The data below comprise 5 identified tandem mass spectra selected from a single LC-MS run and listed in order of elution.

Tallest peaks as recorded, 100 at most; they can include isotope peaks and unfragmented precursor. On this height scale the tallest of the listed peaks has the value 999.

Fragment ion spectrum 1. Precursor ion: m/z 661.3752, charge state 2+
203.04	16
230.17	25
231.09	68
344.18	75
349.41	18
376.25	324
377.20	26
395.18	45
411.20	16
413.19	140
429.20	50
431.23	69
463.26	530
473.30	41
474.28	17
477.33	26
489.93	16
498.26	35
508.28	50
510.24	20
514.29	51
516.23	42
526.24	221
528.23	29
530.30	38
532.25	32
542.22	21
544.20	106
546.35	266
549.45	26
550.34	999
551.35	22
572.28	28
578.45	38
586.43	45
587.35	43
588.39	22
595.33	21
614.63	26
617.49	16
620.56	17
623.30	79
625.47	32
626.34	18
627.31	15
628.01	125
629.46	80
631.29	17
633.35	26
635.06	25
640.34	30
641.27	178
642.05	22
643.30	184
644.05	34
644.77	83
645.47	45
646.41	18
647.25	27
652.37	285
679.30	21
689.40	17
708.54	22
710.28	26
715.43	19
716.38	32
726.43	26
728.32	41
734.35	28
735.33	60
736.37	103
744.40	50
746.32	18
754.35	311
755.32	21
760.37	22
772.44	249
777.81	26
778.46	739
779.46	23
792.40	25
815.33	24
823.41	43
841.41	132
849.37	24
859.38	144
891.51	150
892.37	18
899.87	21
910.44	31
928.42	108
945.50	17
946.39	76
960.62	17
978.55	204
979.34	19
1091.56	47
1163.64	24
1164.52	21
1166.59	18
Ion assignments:
  376.25 y1 +K(tmt)
  463.26 y2 +S
  550.34 y3 +S
  778.46 y5 +DI
  891.51 y6 +I
  978.55 y7 +S
  1091.56 y8 +L
  546.35 y8^2
  231.09 b2 +TE
  344.18 b3 +L
  431.23 b4 +S
  544.20 b5 +I
  772.44 b7 +DI
  859.38 b8 +S
  946.39 b9 +S
  645.47 y4-H2O
  760.37 y5-H2O
  413.19 b4-H2O
  526.24 b5-H2O
  641.27 b6-H2O
  754.35 b7-H2O
  841.41 b8-H2O
  928.42 b9-H2O
  203.04 a2
  744.40 a7
  652.37 prec-H2O^2
  377.20 y1 M+1
  551.35 y3 M+1
  755.32 b7-H2O M+1
  779.46 y5 M+1
  892.37 y6 M+1
Rank 1: TELSIDISSK(tmt)
Conf.: 99%
Close rivals: none found
Mods: a TMT 6/10/11-plex tag on K10
Cleavages seen: 7 of 9
Taxon: Homo sapiens
Precursor neutral mass: 1320.736 Da

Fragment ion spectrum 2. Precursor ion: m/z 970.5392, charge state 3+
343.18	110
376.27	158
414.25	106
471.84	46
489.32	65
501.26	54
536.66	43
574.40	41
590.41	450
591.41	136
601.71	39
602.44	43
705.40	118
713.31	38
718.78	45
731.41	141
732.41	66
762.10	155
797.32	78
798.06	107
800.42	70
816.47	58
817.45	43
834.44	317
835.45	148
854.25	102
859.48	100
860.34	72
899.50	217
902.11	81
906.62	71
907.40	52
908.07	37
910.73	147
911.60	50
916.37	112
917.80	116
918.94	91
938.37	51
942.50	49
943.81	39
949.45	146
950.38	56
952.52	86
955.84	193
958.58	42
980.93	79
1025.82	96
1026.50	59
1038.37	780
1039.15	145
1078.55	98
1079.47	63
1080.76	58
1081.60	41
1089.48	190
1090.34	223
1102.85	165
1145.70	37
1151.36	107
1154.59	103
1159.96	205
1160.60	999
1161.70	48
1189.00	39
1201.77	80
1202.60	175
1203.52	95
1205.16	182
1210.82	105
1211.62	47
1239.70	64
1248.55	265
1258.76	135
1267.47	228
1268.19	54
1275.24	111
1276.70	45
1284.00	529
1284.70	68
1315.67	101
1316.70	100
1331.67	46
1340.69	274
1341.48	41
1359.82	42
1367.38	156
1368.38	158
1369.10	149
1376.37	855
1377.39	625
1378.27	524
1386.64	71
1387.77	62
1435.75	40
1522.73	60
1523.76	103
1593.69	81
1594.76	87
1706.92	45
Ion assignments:
  376.27 y1 +K(tmt)
  489.32 y2 +I
  590.41 y3 +T
  705.40 y4 +D
  834.44 y5 +E
  949.45 y6 +D
  1078.55 y7 +E
  1435.75 y8 +K(tmt)
  1522.73 y9 +S
  762.10 y9^2
  1706.92 y11 +LA
  854.25 y11^2
  910.73 y12^2 +L
  1025.82 y14^2 +TE
  1154.59 y16^2 +EQ
  1248.55 y18^2 +ST
  1284.00 y19^2 +A
  343.18 b1 +(tmt)-L
  414.25 b2 +A
  501.26 b3 +S
  602.44 b4 +T
  731.41 b5 +E
  859.48 b6 +Q
  1202.60 b9 +TEL
  1315.67 b10 +L
  1386.64 b11 +A
  916.37 b13^2 +SK(tmt)
  1038.37 b15^2 +ED
  1102.85 b16^2 +E
  1160.60 b17^2 +D
  1210.82 b18^2 +T
  1267.47 b19^2 +I
  816.47 y5-H2O
  713.31 b5-H2O
  942.50 b7-H2O
  1201.77 b18-H2O^2
  1089.48 b8 or y15^2
  591.41 y3 M+1
  732.41 b5 M+1
  835.45 y5 M+1
  950.38 y6 M+1
  1079.47 y7 M+1
  1203.52 b9 M+1
  1316.70 b10 M+1
  1387.77 b11 M+1
Rank 1: (tmt)-LASTEQTELLASK(tmt)EDEDTIK(tmt) at M+1
Conf.: 98%
Close rivals: none found
Mods: a TMT 6/10/11-plex tag on the N-terminus, a TMT 6/10/11-plex tag on K13 and a TMT 6/10/11-plex tag on K20
Cleavages seen: 18 of 19
Taxon: Homo sapiens
Precursor neutral mass: 2908.596 Da (M+1 peak)

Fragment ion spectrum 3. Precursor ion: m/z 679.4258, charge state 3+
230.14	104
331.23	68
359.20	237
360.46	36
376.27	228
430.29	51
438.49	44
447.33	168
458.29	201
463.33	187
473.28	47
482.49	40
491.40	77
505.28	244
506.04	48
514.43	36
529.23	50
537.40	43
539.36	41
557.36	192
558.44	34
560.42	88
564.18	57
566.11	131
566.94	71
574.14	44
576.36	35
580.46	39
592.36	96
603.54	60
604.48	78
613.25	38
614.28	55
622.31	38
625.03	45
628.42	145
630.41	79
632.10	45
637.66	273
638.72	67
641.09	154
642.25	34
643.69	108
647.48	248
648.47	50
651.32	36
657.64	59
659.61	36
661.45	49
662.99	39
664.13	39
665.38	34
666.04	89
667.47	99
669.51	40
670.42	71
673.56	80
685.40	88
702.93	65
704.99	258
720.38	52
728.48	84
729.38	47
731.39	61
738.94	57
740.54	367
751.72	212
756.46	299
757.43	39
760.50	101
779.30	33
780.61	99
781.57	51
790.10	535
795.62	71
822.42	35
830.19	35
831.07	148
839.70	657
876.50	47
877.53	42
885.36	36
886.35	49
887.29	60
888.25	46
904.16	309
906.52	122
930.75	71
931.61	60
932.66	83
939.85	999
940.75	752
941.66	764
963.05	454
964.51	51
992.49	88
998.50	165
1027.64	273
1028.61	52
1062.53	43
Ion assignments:
  376.27 y1 +K(tmt)
  447.33 y2 +A
  560.42 y3 +L
  647.48 y4 +S
  760.50 y5 +L
  1027.64 y8 +PGL
  514.43 y8^2
  592.36 y9^2 +R
  641.09 y10^2 +P
  704.99 y12^2 +GA
  740.54 y13^2 +A
  790.10 y14^2 +V
  839.70 y15^2 +V
  359.20 b1 +(tmt)-E
  458.29 b2 +V
  557.36 b3 +V
  628.42 b4 +A
  685.40 b5 +G
  756.46 b6 +A
  505.28 b8^2 +PR
  738.94 b13^2
  539.36 b3-H2O
  331.23 a1
  728.48 a6
  667.47 b5-H2O or y11-H2O^2
  673.56 prec-H2O^3
  558.44 b3 M+1
  648.47 y4 M+1
  757.43 b6 M+1
  1028.61 y8 M+1
Rank 1: (tmt)-EVVAGAPRPGLLSLAK(tmt)
Conf.: 99%
Close rivals: none found
Mods: a TMT 6/10/11-plex tag on the N-terminus and a TMT 6/10/11-plex tag on K16
Cleavages seen: 13 of 15
Taxon: Homo sapiens
Precursor neutral mass: 2035.256 Da

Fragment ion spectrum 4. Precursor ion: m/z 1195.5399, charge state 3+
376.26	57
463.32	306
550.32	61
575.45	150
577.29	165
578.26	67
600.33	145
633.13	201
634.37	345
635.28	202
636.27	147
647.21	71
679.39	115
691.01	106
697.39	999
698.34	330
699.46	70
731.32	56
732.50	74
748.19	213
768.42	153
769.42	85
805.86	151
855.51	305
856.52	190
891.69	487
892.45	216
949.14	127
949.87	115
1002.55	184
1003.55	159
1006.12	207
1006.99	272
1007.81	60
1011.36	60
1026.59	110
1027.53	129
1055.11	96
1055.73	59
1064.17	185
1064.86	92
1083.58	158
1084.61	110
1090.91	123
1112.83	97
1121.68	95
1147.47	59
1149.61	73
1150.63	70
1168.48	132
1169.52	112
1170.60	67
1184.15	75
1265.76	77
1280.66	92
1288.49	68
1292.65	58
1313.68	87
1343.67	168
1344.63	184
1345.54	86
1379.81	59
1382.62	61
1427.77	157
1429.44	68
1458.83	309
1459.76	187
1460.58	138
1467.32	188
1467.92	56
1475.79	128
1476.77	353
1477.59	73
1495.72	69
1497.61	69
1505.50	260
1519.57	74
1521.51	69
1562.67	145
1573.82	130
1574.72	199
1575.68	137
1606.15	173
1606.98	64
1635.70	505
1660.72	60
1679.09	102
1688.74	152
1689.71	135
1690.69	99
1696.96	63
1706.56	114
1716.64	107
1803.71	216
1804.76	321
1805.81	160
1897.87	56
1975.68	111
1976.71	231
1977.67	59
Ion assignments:
  376.26 y1 +K(tmt)
  463.32 y2 +S
  600.33 y3 +H
  697.39 y4 +P
  768.42 y5 +A
  855.51 y6 +S
  1002.55 y7 +F
  1149.61 y8 +F
  575.45 y8^2
  1379.81 y10 +DD
  891.69 y14^2
  949.14 y15^2 +D
  1064.17 y17^2 +DD
  1121.68 y18^2 +D
  1427.77 y24^2
  577.29 b3 +(tmt)-SPY
  634.37 b4 +G
  731.32 b5 +P
  1026.59 b8 +PPT
  1083.58 b9 +G
  1343.67 b11 +LF
  1458.83 b12 +D
  1573.82 b13 +D
  1688.74 b14 +D
  1803.71 b15 +D
  679.39 y4-H2O
  1055.11 y17-H2O^2
  1467.32 y25-H2O^2
  1495.72 y26-H2O^2
  633.13 y15^3 or y9^2
  748.19 y18^3 or y11^2
  578.26 b3 M+1
  698.34 y4 M+1
  769.42 y5 M+1
  856.52 y6 M+1
  1084.61 b9 M+1
  1459.76 b12 M+1
  1689.71 b14 M+1
Rank 1: (tmt)-SPYGPPPTGLFDDDDGDDDDDFFSAPHSK(tmt)
Conf.: 99%
Close rivals: none found
Mods: a TMT 6/10/11-plex tag on the N-terminus and a TMT 6/10/11-plex tag on K29
Cleavages seen: 19 of 28
Precursor neutral mass: 3583.598 Da

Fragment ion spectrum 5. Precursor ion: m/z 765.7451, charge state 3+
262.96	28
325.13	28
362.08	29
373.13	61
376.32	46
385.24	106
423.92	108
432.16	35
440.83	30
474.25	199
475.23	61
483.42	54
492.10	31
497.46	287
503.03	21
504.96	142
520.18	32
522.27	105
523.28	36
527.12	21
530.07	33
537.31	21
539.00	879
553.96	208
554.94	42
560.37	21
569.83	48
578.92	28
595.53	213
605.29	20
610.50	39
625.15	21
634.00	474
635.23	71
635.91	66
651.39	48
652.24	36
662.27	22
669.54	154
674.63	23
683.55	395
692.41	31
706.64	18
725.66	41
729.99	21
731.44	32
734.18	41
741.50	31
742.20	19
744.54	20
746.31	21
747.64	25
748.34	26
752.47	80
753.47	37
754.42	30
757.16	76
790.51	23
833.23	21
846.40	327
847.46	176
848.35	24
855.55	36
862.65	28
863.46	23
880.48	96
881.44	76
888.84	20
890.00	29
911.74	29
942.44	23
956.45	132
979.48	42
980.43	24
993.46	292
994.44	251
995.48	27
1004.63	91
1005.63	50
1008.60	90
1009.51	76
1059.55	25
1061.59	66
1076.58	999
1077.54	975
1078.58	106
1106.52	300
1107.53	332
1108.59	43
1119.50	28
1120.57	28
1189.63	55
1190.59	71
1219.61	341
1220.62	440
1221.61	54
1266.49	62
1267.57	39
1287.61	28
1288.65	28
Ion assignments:
  385.24 y3 +PIR
  522.27 y4 +H
  651.39 y5 +Q(deam)
  752.47 y6 +T
  880.48 y7 +Q
  979.48 y8 +V
  1076.58 y9 +P
  539.00 y9^2
  1189.63 y10 +I
  595.53 y10^2
  474.25 b2 +(tmt)-MI
  731.44 b4 +PC(cam)
  846.40 b5 +D
  423.92 b5^2
  993.46 b6 +F
  497.46 b6^2
  1106.52 b7 +L
  553.96 b7^2
  1219.61 b8 +I
  956.45 b14^2
  1004.63 b15^2 +P
  475.23 b2 M+1
  523.28 y4 M+1
  753.47 y6 M+1
  847.46 b5 M+1
  980.43 y8 M+1
Rank 1: (tmt)-MIPC(cam)DFLIPVQTQ(deam)HPIR
Conf.: 95%
Close rivals: none found
Mods: a TMT 6/10/11-plex tag on the N-terminus, carbamidomethylation on C4 and deamidation on Q13
Cleavages seen: 13 of 16
Taxon: Homo sapiens
Precursor neutral mass: 2294.213 Da

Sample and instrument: Biological source: Homo sapiens. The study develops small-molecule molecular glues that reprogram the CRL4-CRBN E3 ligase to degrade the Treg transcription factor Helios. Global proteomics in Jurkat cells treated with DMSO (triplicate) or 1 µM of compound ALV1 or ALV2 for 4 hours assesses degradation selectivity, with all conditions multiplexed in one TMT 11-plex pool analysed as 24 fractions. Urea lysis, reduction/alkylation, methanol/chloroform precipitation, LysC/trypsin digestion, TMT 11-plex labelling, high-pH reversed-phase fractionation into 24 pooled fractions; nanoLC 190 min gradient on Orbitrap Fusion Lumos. Conditions of this sample: run type: fraction series; strain: Jurkat; material: cells; health: T-cell acute lymphoblastic leukemia cell line; time: 4 hours; tmt channels: vehicle (DMSO) x3, ALV1 1 µM, ALV2 1 µM; fraction: 5. Proteolysis: trypsin. Instrument and fragmentation method: Orbitrap Fusion Lumos, CID. The fragment scans are low resolution (about ±0.5 m/z).